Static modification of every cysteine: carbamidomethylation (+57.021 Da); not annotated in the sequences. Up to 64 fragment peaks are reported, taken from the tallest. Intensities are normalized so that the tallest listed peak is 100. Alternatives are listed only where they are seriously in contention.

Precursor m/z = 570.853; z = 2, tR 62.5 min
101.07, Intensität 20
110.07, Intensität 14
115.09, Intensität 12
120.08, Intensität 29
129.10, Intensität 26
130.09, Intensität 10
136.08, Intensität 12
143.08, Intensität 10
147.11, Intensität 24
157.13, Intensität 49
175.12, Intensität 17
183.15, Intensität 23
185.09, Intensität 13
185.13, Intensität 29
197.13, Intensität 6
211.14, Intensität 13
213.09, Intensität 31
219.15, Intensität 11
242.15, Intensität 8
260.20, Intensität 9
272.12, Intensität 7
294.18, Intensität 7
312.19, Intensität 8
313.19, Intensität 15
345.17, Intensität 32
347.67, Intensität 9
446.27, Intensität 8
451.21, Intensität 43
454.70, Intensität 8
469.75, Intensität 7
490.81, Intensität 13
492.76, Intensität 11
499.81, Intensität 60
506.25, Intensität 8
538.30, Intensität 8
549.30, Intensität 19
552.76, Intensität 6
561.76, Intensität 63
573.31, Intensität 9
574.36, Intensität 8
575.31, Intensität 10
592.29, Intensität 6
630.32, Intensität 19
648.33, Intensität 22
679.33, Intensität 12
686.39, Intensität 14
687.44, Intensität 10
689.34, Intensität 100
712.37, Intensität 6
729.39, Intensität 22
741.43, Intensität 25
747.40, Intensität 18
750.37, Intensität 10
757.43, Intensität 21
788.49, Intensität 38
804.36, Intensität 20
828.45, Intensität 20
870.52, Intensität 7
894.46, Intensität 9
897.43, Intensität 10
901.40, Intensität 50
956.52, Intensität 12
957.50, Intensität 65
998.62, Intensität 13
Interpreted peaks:
y1 147.11
y5 574.36
y6 687.44
y7 788.49
y9 998.62
y9++ 499.81
b2 143.08
y1-H2O 129.10
y1-NH3 130.09
y9-H2O++ 490.81
a2 115.09
Assignment: AAPLTIADLKK
Chance of being right: 0.99
Calculated monoisotopic mass: 1139.6914 Da
Cleavages seen: 5 of 10
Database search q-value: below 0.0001
Precursor neutral mass: 1139.691 Da
Residues whose order the peaks leave open: P3-L4, A7-K10
Further peaks fit a co-eluting peptide: AGLPDPTMNAR, 2+, precursor 571.78. Ions: y1 175.12, b3 242.15, y5 592.29, y6 689.34, y7 804.36

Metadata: Peptides were generated by digestion with trypsin. Note that the data were acquired on Orbitrap Exploris 480 with HCD fragmentation.